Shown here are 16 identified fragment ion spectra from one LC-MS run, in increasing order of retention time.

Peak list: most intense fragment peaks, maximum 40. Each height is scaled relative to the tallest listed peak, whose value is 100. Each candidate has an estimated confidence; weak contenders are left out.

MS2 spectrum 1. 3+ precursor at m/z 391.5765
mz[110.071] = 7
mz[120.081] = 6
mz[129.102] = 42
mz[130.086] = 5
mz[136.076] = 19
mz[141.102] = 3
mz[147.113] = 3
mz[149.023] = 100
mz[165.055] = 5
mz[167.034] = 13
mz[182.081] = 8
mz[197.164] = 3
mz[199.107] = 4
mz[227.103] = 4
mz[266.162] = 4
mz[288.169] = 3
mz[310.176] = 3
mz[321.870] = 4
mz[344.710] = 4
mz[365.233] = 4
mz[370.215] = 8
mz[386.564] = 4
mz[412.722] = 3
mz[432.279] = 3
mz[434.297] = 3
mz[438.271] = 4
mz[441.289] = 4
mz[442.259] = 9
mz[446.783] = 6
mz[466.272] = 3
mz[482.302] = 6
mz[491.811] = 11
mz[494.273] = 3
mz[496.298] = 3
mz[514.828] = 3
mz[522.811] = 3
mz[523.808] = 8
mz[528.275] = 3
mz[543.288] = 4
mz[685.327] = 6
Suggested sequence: KIKDLHKKY
Estimated probability: 0.99
Other contenders: n/a
PTMs: none | Elemental formula: C55H93N15O13 | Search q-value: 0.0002 | Protein's organism: Homo sapiens | Measured neutral mass: 1171.708 Da
Peak identities:
mz,ion
182.081,y1
310.176,y2
438.271,y3
288.169,y4^2
344.710,y5^2
466.272,y7^2
522.811,y8^2
432.279,b7^2
110.071,imm. H
136.076,imm. Y

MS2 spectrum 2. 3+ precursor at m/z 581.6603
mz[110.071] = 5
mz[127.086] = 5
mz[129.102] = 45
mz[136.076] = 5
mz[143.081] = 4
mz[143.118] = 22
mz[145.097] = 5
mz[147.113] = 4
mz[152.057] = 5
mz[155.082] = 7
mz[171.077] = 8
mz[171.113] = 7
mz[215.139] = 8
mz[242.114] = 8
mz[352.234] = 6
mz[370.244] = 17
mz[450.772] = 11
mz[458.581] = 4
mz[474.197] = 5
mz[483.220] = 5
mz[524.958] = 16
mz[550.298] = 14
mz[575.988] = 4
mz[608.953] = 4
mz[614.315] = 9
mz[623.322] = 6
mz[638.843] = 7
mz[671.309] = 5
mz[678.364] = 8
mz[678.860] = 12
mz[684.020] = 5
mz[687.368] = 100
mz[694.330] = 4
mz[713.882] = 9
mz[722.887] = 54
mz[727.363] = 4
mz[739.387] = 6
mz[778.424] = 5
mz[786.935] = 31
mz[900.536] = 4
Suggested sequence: AVKAPGFGDNRKNQLK
Estimated probability: 0.90
Other contenders: n/a
PTMs: none | Elemental formula: C76H127N25O22 | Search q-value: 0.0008 | Protein's organism: Homo sapiens | Measured neutral mass: 1741.959 Da
Peak identities:
mz,ion
147.113,y1
900.536,y7
450.772,y7^2
638.843,y11^2
687.368,y12^2
722.887,y13^2
786.935,y14^2
524.958,y14^3
171.113,b2
370.244,b4
678.364,b13^2
129.102,y1-H2O
678.860,y12-NH3^2
713.882,y13-H2O^2
778.424,y14-NH3^2
352.234,b4-H2O
143.118,a2
575.988,precursor-NH3^3
127.086,PG-CO internal
155.082,PG internal
474.197,PGFGD internal

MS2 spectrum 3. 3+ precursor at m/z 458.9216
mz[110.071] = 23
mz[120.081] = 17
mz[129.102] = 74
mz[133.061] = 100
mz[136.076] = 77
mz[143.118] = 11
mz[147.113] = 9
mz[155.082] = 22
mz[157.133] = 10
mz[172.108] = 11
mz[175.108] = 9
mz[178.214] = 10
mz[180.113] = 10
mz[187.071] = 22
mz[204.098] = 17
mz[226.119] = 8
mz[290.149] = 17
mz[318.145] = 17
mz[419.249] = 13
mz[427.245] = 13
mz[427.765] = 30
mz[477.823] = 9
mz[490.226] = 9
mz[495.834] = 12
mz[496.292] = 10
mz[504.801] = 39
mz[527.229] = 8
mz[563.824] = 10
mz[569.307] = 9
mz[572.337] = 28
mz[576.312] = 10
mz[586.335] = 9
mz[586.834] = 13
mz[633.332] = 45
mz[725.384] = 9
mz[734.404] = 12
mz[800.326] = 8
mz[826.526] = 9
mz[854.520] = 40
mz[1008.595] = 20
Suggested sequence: KVRIQTQPGYAN
Estimated probability: 0.90
Other contenders: n/a
PTMs: none | Elemental formula: C60H99N19O18 | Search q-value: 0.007 | Protein's organism: Homo sapiens | Measured neutral mass: 1373.743 Da
Peak identities:
mz,ion
133.061,y1
204.098,y2
854.520,b7
427.765,b7^2
1008.595,b9
504.801,b9^2
586.335,b10^2
187.071,y2-NH3
419.249,b7-NH3^2
496.292,b9-NH3^2
826.526,a7
155.082,PG internal
226.119,QP internal
318.145,PGY internal
136.076,imm. Y
586.834,b10^2 isotope

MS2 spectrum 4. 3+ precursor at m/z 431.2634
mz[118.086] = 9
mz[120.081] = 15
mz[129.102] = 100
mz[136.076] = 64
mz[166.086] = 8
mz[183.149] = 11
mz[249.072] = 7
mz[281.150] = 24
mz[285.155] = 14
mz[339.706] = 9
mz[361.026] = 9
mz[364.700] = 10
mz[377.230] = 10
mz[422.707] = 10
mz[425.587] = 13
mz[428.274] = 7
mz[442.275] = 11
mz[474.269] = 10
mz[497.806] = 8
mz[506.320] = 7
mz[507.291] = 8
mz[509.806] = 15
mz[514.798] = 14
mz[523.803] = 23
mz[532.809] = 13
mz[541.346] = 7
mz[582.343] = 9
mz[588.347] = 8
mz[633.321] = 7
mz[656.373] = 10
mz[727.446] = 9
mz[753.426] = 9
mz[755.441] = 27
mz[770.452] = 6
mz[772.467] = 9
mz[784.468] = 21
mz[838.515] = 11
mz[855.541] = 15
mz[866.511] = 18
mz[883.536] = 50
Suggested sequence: KVLRESGLKYV
Estimated probability: 0.99
Other contenders: n/a
PTMs: none | Elemental formula: C59H102N16O16 | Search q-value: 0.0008 | Protein's organism: Homo sapiens | Measured neutral mass: 1290.768 Da
Peak identities:
mz,ion
118.086,y1
281.150,y2
532.809,y9^2
582.343,y10^2
770.452,b7
883.536,b8
442.275,b8^2
506.320,b9^2
523.803,y9-H2O^2
753.426,b7-NH3
866.511,b8-NH3
497.806,b9-NH3^2
855.541,a8
425.587,precursor-NH3^3
136.076,imm. Y

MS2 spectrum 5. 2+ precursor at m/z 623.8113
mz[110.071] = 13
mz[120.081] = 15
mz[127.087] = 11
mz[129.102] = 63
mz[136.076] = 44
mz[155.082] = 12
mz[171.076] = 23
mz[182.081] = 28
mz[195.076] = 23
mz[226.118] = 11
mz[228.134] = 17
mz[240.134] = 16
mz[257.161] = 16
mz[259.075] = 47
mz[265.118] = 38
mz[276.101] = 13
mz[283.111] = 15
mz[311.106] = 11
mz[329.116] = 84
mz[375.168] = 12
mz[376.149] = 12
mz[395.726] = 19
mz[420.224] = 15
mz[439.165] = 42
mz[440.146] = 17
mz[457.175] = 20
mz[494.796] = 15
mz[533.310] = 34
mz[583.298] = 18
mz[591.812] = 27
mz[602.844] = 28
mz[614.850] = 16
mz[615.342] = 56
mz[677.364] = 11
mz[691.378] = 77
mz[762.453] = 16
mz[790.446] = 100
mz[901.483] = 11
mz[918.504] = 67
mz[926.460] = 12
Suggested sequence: KQYISAVQM[Oxidation]Y
Estimated probability: 0.99
Other contenders: n/a
PTMs: oxidation on M9 | Elemental formula: C56H87N13O17S | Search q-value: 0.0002 | Protein's organism: Homo sapiens | Measured neutral mass: 1245.608 Da
Peak identities:
mz,ion
182.081,y1
329.116,y2
457.175,y3
257.161,b2
420.224,b3
533.310,b4
691.378,b6
790.446,b7
395.726,b7^2
918.504,b8
265.118,y2-CH4SO
311.106,y2-H2O
439.165,y3-H2O
440.146,y3-NH3
926.460,y8-CH4SO
240.134,b2-NH3
901.483,b8-NH3
762.453,a7
591.812,precursor-CH4SO^2
228.134,VQ internal
276.101,QM[Oxidation] internal
375.168,VQM[Oxidation] internal
136.076,imm. Y

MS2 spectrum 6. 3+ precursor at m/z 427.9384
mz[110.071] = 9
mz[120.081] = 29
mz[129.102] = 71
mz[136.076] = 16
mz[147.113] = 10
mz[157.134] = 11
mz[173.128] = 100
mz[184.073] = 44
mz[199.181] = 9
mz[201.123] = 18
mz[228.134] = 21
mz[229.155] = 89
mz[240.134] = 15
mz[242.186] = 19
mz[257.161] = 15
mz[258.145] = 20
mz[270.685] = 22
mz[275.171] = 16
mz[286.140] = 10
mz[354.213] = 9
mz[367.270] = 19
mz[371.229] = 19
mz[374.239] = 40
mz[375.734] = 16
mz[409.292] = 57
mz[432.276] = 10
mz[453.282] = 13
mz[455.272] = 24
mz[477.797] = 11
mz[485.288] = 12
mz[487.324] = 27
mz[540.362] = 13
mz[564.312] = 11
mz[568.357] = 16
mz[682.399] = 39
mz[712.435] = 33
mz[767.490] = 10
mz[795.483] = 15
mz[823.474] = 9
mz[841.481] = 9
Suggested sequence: ALRNINLIVQK
Estimated probability: 0.99
Other contenders: n/a
PTMs: none | Elemental formula: C57H104N18O15 | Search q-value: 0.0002 | Measured neutral mass: 1280.793 Da
Peak identities:
mz,ion
147.113,y1
275.171,y2
374.239,y3
487.324,y4
455.272,b4
568.357,b5
682.399,b6
795.483,b7
129.102,y1-H2O
257.161,y2-H2O
258.145,y2-NH3
157.134,a2
540.362,a5
767.490,a7

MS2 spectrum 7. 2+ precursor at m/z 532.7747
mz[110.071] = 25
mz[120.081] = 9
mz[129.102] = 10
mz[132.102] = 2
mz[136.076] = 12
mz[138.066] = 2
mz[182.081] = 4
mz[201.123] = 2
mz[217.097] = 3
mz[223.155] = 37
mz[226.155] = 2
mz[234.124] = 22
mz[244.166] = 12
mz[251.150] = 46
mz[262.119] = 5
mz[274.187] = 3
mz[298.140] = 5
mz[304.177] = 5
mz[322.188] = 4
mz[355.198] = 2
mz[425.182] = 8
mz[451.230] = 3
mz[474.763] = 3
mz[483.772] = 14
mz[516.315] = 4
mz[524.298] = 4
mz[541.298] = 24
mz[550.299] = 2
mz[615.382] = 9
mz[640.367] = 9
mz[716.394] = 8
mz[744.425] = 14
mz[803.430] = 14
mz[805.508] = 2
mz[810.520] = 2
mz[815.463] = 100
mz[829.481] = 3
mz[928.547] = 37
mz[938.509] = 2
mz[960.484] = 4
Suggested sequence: NFYVPAEPK
Estimated probability: 0.99
Other contenders: n/a
PTMs: none | Elemental formula: C51H73N11O14 | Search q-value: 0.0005 | Protein's organism: Homo sapiens | Measured neutral mass: 1063.535 Da
Peak identities:
mz,ion
244.166,y2
541.298,y5
640.367,y6
803.430,y7
262.119,b2
425.182,b3
129.102,y1-H2O
226.155,y2-H2O
355.198,y3-H2O
234.124,a2
298.140,PAE internal
120.081,imm. F
136.076,imm. Y
Likely interfering peptide: HLAEVLERV, 2+, precursor 533.31. Ions: b2 251.150, y2 274.187, b3 322.188, b4 451.230, y4 516.315, b5 550.299, y5 615.382, y6 744.425, y7 815.463, y8 928.547

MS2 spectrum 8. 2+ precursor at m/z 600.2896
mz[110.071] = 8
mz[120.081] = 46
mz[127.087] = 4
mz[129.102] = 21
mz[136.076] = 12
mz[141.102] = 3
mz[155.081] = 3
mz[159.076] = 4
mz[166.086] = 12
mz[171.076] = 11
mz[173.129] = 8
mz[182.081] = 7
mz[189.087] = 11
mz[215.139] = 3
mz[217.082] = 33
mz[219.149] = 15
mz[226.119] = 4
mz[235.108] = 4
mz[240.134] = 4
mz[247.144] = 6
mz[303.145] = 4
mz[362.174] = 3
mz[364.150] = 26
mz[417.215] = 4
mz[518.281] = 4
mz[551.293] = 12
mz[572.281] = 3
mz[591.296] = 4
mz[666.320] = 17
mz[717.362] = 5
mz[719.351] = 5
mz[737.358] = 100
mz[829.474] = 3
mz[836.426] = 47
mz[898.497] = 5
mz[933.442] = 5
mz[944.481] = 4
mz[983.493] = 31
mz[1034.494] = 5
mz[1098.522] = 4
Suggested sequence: TDFVADRAGTF
Estimated probability: 0.99
Other contenders: n/a
PTMs: none | Elemental formula: C53H78N14O18 | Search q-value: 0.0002 | Protein's organism: Homo sapiens | Measured neutral mass: 1198.565 Da
Peak identities:
mz,ion
166.086,y1
551.293,y5
666.320,y6
737.358,y7
836.426,y8
983.493,y9
1098.522,y10
217.082,b2
364.150,b3
933.442,b9
1034.494,b10
719.351,y7-H2O
189.087,a2
159.076,GT internal
219.149,FV-CO internal
247.144,FV internal
120.081,imm. F

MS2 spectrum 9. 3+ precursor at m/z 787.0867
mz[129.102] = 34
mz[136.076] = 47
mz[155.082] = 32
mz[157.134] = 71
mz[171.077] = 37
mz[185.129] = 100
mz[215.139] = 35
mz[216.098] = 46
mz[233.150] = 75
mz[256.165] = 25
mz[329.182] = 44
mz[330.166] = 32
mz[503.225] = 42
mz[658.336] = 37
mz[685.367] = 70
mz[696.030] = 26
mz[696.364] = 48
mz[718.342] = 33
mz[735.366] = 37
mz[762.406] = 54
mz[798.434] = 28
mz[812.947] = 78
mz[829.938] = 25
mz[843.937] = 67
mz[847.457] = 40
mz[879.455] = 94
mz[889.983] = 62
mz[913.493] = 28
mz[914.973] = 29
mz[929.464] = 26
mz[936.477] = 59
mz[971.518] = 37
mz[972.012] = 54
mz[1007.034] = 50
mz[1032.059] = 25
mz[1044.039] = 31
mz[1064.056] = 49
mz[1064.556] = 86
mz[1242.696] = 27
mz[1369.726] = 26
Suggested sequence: ALAPM[Oxidation]EAAKVRIQTQPGYANTL
Estimated probability: 0.90
Other contenders: n/a
PTMs: oxidation on M5 | Elemental formula: C103H171N29O32S | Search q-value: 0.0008 | Protein's organism: Homo sapiens | Measured neutral mass: 2358.238 Da
Peak identities:
mz,ion
233.150,y2
735.366,y7
185.129,b2
256.165,b3
812.947,b15^2
889.983,b17^2
971.518,b18^2
1007.034,b19^2
1064.056,b20^2
215.139,y2-H2O
329.182,y3-H2O
330.166,y3-NH3
718.342,y7-NH3
1044.039,y19-NH3^2
157.134,a2
155.082,PG internal
216.098,NT internal
503.225,PGYAN internal
136.076,imm. Y
972.012,b18^2 isotope
1064.556,b20^2 isotope

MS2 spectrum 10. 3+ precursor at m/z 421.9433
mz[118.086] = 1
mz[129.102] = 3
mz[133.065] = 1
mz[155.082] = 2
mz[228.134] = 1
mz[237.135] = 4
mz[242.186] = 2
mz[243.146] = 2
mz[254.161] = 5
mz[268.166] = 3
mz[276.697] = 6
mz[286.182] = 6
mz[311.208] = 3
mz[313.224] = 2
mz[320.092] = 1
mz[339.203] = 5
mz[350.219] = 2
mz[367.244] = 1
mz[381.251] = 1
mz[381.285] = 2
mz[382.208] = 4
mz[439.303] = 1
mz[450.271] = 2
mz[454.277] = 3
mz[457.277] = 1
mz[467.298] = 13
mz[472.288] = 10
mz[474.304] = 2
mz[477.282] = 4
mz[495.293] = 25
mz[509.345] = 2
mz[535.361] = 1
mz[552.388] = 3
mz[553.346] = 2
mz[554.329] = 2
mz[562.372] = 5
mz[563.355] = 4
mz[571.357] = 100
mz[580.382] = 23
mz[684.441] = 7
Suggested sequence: LKAPGIIPRISV
Estimated probability: 0.99
Other contenders: n/a
PTMs: none | Elemental formula: C59H106N16O14 | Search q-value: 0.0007 | Protein's organism: Homo sapiens | Measured neutral mass: 1262.808 Da
Peak identities:
mz,ion
118.086,y1
474.304,y4
571.357,y5
286.182,y5^2
684.441,y6
242.186,b2
313.224,b3
467.298,b5
580.382,b6
457.277,y4-NH3
553.346,y5-H2O
554.329,y5-NH3
450.271,b5-NH3
562.372,b6-H2O
563.355,b6-NH3
439.303,a5
552.388,a6
155.082,PG internal
254.161,PR internal
268.166,PGI internal
339.203,APGI internal
367.244,IPR internal
381.251,PGII internal
454.277,PRIS internal

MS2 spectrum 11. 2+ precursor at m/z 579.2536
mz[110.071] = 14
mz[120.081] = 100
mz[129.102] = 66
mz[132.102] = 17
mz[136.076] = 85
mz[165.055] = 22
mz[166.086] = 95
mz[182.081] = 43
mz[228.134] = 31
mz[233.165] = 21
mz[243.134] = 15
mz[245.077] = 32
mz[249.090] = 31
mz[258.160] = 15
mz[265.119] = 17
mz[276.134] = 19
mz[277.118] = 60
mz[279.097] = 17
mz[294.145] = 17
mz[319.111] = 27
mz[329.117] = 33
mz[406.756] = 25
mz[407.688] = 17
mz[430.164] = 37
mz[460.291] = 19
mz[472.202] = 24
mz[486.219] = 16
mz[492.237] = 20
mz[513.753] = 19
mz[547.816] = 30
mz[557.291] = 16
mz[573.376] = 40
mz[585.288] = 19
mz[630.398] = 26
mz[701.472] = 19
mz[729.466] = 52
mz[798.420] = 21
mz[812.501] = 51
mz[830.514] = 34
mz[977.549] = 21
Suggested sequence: VQEDIYDEF
Estimated probability: 0.98
Other contenders: n/a
PTMs: none | Elemental formula: C52H72N10O20 | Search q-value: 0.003 | Protein's organism: Homo sapiens | Measured neutral mass: 1156.493 Da
Peak identities:
mz,ion
166.086,y1
228.134,b2
472.202,b4
585.288,b5
277.118,y2-H2O
557.291,a5
486.219,QEDI internal
120.081,imm. F
136.076,imm. Y
Likely interfering peptide: KLFALGVTM[Oxidation]Y, 2+, precursor 579.82. Ions: y1 182.081, y2 329.117, y3 430.164, b4 460.291, b5 573.376, b6 630.398, b7 729.466, b8 830.514, b9 977.549

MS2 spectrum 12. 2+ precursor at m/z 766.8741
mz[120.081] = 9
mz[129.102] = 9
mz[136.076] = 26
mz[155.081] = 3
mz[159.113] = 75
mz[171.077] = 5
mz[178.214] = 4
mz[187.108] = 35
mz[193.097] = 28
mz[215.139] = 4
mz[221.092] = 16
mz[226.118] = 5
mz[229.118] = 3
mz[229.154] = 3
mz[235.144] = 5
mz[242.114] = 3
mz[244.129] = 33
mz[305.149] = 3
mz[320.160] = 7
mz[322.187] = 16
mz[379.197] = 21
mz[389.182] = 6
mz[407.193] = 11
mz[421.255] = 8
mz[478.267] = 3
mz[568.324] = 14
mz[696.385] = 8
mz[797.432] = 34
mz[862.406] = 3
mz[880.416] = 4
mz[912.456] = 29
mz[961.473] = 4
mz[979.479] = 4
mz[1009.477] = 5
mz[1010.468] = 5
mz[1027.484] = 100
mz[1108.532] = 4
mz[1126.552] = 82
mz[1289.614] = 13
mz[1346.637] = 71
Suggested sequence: SVGYVDDTQFVRF
Estimated probability: 0.99
Other contenders: n/a
PTMs: none | Elemental formula: C70H101N17O22 | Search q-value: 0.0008 | Measured neutral mass: 1531.734 Da
Peak identities:
mz,ion
322.187,y2
421.255,y3
568.324,y4
696.385,y5
797.432,y6
912.456,y7
1027.484,y8
1126.552,y9
1289.614,y10
1346.637,y11
187.108,b2
244.129,b3
407.193,b4
1009.477,y8-H2O
1108.532,y9-H2O
226.118,b3-H2O
389.182,b4-H2O
159.113,a2
379.197,a4
193.097,GY-CO internal
221.092,GY internal
320.160,VGY internal
120.081,imm. F
136.076,imm. Y

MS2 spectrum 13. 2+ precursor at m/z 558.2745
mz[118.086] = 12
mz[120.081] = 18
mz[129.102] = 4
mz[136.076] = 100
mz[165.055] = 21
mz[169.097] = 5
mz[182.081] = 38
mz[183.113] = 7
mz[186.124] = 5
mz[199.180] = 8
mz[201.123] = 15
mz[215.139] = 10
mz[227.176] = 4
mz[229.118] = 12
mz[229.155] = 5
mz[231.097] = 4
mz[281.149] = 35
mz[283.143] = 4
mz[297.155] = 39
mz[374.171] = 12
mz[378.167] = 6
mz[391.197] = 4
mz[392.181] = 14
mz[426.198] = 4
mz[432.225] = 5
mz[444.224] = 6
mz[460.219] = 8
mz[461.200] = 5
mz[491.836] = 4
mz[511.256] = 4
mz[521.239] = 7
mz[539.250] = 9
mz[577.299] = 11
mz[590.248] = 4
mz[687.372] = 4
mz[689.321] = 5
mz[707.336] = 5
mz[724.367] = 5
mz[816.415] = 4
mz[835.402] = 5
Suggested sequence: EVYFPAQYV
Estimated probability: 0.99
Other contenders: n/a
PTMs: none | Elemental formula: C55H74N10O15 | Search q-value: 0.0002 | Protein's organism: Homo sapiens | Measured neutral mass: 1114.534 Da
Peak identities:
mz,ion
118.086,y1
281.149,y2
577.299,y5
724.367,y6
229.118,b2
392.181,b3
539.250,b4
707.336,b6
835.402,b7
391.197,y3-H2O
374.171,b3-H2O
521.239,b4-H2O
201.123,a2
511.256,a4
169.097,PA internal
297.155,PAQ internal
444.224,FPAQ internal
460.219,PAQY internal
120.081,imm. F
136.076,imm. Y

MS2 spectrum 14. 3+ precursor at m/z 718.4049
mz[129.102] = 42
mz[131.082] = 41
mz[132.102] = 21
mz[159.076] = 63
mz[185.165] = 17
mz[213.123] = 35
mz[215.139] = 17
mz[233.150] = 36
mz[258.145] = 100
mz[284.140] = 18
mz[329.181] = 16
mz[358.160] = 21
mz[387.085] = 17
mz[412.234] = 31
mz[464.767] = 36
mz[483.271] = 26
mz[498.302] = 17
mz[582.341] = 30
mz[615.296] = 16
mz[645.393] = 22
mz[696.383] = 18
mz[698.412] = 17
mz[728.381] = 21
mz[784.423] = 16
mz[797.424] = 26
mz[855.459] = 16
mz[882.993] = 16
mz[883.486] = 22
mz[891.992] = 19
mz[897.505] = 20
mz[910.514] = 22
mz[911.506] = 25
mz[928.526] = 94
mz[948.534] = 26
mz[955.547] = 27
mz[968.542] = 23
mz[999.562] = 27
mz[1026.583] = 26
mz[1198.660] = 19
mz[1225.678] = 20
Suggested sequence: SAVLDELKVAQAPWKAVNTL
Estimated probability: 0.99
Other contenders: n/a
PTMs: none | Elemental formula: C98H161N25O29 | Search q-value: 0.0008 | Protein's organism: Homo sapiens | Measured neutral mass: 2152.193 Da
Peak identities:
mz,ion
132.102,y1
233.150,y2
645.393,y6
928.526,y8
464.767,y8^2
999.562,y9
1198.660,y11
891.992,y16^2
948.534,y17^2
159.076,b2
258.145,b3
615.296,b6
728.381,b7
955.547,b9
1026.583,b10
1225.678,b12
215.139,y2-H2O
329.181,y3-H2O
910.514,y8-H2O
911.506,y8-NH3
882.993,y16-H2O^2
883.486,y16-NH3^2
131.082,a2
284.140,PW internal
358.160,LDE internal
412.234,PWK internal
483.271,APWK internal
582.341,PWKAV internal
696.383,PWKAVN internal

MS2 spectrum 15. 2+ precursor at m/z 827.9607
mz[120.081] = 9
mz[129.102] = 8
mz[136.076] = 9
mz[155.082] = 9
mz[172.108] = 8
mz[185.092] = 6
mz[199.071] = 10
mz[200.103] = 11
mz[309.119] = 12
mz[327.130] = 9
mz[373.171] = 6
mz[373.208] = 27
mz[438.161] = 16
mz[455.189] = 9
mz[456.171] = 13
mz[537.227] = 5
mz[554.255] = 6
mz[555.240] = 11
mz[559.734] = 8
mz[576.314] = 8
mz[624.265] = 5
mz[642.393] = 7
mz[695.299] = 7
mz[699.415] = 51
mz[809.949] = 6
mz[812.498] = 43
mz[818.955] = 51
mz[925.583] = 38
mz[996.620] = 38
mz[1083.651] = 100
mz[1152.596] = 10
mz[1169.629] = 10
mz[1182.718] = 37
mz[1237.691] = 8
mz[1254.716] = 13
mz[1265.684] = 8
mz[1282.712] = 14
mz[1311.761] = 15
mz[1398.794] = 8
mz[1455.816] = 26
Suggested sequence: QAGSEVSALLGRIPSAV
Estimated probability: 0.99
Other contenders: n/a
PTMs: none | Elemental formula: C71H123N21O24 | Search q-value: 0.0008 | Protein's organism: Homo sapiens | Measured neutral mass: 1653.907 Da
Peak identities:
mz,ion
373.208,y4
642.393,y6
699.415,y7
812.498,y8
925.583,y9
996.620,y10
1083.651,y11
1182.718,y12
1311.761,y13
1398.794,y14
1455.816,y15
200.103,b2
1169.629,b12
1282.712,b13
327.130,b4-NH3
455.189,b5-H2O
456.171,b5-NH3
554.255,b6-H2O
555.240,b6-NH3
1152.596,b12-NH3
576.314,b12-H2O^2
1265.684,b13-NH3
172.108,a2
1254.716,a13
818.955,precursor-H2O^2
185.092,PS internal
373.171,GSEV internal

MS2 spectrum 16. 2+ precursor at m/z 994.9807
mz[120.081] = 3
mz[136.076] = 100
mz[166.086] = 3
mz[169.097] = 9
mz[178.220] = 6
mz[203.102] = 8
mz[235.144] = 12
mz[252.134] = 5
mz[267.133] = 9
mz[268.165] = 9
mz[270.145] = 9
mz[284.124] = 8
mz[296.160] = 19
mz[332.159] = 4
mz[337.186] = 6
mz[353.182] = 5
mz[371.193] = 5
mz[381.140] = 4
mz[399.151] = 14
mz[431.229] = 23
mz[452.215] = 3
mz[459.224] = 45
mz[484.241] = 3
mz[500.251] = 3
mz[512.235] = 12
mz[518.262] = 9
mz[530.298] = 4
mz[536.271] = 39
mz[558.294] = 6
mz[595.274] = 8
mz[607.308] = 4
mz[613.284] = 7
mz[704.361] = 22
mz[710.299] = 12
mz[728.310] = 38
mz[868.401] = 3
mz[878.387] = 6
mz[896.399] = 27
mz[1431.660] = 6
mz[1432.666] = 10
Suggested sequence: [Gln->pyro-Glu]-QAIYVPADDLTDPAPATTF
Estimated probability: 0.90
Other contenders: n/a
PTMs: cyclisation to pyroglutamate on the N-terminus | Elemental formula: C91H133N19O31 | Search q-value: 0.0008 | Protein's organism: Homo sapiens | Measured neutral mass: 1987.947 Da
Peak identities:
mz,ion
166.086,y1
267.133,y2
536.271,y5
607.308,y6
704.361,y7
1431.660,y14
296.160,b3
459.224,b4
558.294,b5
518.262,y5-H2O
268.165,a3
431.229,a4
530.298,a5
169.097,PA internal
203.102,TT internal
252.134,PAT-H2O internal
270.145,PAT internal
284.124,PAD internal
337.186,PAPA internal
371.193,PATT internal
399.151,PADD internal
512.235,PADDL internal
613.284,PADDLT internal
120.081,imm. F
136.076,imm. Y
1432.666,y14 isotope

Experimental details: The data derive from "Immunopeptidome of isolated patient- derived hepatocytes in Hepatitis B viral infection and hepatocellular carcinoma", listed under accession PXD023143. The sample was prepared from Homo sapiens. Sample conditions: extract: HLA-I bound peptides (immunoprecipitation). Measurement was carried out with no protease digestion. Instrument = Orbitrap Fusion Lumos; fragmentation = HCD.